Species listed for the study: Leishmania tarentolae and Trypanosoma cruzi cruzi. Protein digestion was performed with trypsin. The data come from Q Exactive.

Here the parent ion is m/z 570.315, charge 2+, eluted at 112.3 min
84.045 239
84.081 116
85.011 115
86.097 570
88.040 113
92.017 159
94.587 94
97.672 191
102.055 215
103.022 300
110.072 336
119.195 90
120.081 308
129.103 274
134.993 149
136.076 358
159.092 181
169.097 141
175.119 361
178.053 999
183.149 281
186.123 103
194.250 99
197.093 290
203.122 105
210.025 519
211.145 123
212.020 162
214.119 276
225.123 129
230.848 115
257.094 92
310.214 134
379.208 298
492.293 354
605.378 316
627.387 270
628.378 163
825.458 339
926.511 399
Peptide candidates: {"VNTGYLLFGR": 0.99}
Modifications: none | Formula: C53H82N14O14 | Calculated mass: 1138.6135 Da | Share of listed intensity explained: 40% | Neutral mass: 1138.615 Da
Ions assigned:
175.12 y1+
379.21 y3+
492.29 y4+
605.38 y5+
825.46 y7+
926.51 y8+
214.12 b2+
197.09 b2-NH3+
186.12 a2+
86.10 immonium L/I
120.08 immonium F
136.08 immonium Y